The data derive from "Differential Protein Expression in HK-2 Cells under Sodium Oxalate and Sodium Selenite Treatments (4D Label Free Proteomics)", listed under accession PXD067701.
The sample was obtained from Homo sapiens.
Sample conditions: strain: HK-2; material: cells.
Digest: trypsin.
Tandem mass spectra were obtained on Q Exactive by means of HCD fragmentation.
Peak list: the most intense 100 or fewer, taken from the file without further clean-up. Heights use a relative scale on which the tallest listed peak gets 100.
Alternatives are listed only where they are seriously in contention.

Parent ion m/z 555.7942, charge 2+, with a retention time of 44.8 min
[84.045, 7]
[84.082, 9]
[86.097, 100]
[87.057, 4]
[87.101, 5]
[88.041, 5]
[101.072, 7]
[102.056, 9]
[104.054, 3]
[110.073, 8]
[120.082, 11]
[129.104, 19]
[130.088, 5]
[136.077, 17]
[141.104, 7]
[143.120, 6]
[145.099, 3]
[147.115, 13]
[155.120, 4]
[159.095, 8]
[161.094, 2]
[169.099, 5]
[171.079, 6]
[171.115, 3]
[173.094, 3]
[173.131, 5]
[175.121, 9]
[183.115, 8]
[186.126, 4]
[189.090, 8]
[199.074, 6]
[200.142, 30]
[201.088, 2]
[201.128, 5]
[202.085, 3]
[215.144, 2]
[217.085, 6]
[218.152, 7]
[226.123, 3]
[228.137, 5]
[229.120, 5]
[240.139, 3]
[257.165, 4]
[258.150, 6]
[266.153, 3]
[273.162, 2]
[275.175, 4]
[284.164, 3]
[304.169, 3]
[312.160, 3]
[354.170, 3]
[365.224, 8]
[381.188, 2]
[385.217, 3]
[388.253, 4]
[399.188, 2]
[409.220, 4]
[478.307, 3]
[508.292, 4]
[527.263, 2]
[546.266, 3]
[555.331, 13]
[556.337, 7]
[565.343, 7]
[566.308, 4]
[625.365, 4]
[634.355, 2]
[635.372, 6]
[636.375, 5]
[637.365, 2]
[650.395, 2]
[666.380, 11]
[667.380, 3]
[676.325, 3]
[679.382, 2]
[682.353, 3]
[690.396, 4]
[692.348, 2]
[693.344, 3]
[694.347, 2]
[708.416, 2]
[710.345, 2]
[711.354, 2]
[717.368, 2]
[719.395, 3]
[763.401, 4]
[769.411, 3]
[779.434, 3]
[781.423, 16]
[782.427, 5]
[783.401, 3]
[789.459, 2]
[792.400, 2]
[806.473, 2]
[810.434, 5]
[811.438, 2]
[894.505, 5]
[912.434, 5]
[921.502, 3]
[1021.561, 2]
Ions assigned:
- y1, 147.12
- y2, 218.15
- y3, 365.22
- y4, 478.31
- y5, 565.34
- y6, 666.38
- y7, 781.42
- y8, 894.51
- b2, 217.09
- y1-H2O, 129.10
- y1-NH3, 130.09
- y2-H2O, 200.14
- y2-NH3, 201.13
- y7-H2O, 763.40
- b2-H2O, 199.07
- b3-H2O, 312.16
- a1, 102.06
- a2, 189.09
- E-H2O immonium, 84.05
- K-NH3 immonium, 84.08
- L/I immonium, 86.10
- D immonium, 88.04
- F immonium, 120.08
- L/I immonium 13C, 87.10
- y6 13C, 667.38
- y7 13C, 782.43
Assignment: ESLDTSLFAK - 0.99
PTMs: none
Monoisotopic mass: 1109.5605 Da
Matched intensity: 52%
Cleavages seen: 8 of 9
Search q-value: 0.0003
Protein match: Splicing factor 3A subunit 3 (SF3A3, Q12874)
Protein's organism: Homo sapiens
Neutral mass: 1109.574 Da
Specificity: one end was not made by the enzyme
Residues whose order the peaks leave open: E1-S2